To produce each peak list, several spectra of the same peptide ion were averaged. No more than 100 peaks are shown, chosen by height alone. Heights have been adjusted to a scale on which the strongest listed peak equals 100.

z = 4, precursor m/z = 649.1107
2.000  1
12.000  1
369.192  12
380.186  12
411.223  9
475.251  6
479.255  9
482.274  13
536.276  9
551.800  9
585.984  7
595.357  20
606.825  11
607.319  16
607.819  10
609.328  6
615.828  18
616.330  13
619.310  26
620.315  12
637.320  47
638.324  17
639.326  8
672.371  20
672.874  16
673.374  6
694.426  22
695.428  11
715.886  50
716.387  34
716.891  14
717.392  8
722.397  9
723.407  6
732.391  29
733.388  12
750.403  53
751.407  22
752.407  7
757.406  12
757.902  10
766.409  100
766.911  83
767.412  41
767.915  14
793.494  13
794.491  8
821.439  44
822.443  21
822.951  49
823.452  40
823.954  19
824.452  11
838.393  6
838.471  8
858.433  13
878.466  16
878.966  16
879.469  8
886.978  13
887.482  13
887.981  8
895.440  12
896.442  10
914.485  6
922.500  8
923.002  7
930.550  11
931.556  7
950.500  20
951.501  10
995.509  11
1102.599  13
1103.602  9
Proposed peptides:
1. LHEVGTLAQITSIQGDHVVLLGHR (0.99)
PTMs: none
Calculated mass: 2592.4136 Da
Matched intensity: 91%
Protein: Lon protease homolog, mitochondrial (LON2, P93648)
Annotated peaks:
y3	369.19
y4	482.27
y5	595.36
y6	694.43
y7	793.49
y8	930.55
y10	1102.60
y10^2+	551.80
y11^2+	615.83
y12^2+	672.37
y13^2+	715.89
y14^2+	766.41
y15^2+	822.95
y16^2+	886.98
y17^2+	922.50
b3	380.19
b4	479.26
b5	536.28
b6	637.32
b7	750.40
b8	821.44
b8^2+	411.22
b9^2+	475.25
y11-H2O^2+	606.83
y11-NH3^2+	607.32
y14-H2O^2+	757.41
y16-NH3^2+	878.47
b6-H2O	619.31
b7-H2O	732.39
a6	609.33
y11-NH3^2+ isotope	607.82
y11^2+ isotope	616.33
b6-H2O isotope	620.32
b6 isotope	638.32
b6 2nd isotope	639.33
y12^2+ isotope	672.87
y12^2+ 2nd isotope	673.37
y6 isotope	695.43
y13^2+ isotope	716.39
y13^2+ 2nd isotope	716.89
y13^2+ 3rd isotope	717.39
b7-H2O isotope	733.39
b7 isotope	751.41
b7 2nd isotope	752.41
y14-H2O^2+ isotope	757.90
y14^2+ isotope	766.91
y14^2+ 2nd isotope	767.41
y14^2+ 3rd isotope	767.92
y7 isotope	794.49
b8 isotope	822.44
y15^2+ isotope	823.45
y15^2+ 2nd isotope	823.95
y15^2+ 3rd isotope	824.45
y16-NH3^2+ isotope	878.97
y16-NH3^2+ 2nd isotope	879.47
y16^2+ isotope	887.48
y16^2+ 2nd isotope	887.98
y17^2+ isotope	923.00
y8 isotope	931.56
y10 isotope	1103.60

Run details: Material from Zea mays was analysed. Precursors were fragmented using CID.